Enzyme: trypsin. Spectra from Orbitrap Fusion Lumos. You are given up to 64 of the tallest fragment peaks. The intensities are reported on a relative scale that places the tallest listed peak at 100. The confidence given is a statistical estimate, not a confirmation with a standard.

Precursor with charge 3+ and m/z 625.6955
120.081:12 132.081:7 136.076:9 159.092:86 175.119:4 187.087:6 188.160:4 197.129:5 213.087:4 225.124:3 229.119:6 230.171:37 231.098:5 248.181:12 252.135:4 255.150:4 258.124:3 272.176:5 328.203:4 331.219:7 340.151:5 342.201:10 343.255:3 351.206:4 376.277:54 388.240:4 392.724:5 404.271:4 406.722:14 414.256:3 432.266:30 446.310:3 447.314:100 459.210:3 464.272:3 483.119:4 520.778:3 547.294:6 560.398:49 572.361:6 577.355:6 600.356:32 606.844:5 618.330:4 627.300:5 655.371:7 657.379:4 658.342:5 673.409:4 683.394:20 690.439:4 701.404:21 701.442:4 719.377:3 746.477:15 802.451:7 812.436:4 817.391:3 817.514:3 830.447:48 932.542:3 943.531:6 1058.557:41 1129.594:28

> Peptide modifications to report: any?
Modified: yes (a TMT 6/10/11-plex tag on the N-terminus and a TMT 6/10/11-plex tag on K13).

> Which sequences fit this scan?
1. (+229.16)-TTPATELDAWLAK(+229.16)	secure

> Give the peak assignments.
159.092 -> immonium W, 213.087 -> internal-TE-H2O, 229.119 -> internal-LD, 230.171 -> cleaved tag, 231.098 -> internal-TE, 258.124 -> internal-AW, 331.219 -> b1, 376.277 -> y1, 404.271 -> a2, 414.256 -> b2-H2O, 432.266 -> b2, 447.314 -> y2, 459.210 -> internal-TELD, 560.398 -> y3, 572.361 -> a4, 600.356 -> b4, 627.300 -> internal-PATELD, 673.409 -> a5, 683.394 -> b5-H2O, 701.404 -> b5, 746.477 -> y4, 802.451 -> a6, 812.436 -> b6-H2O, 817.514 -> y5, 830.447 -> b6, 932.542 -> y6, 943.531 -> b7, 1058.557 -> b8, 1129.594 -> b9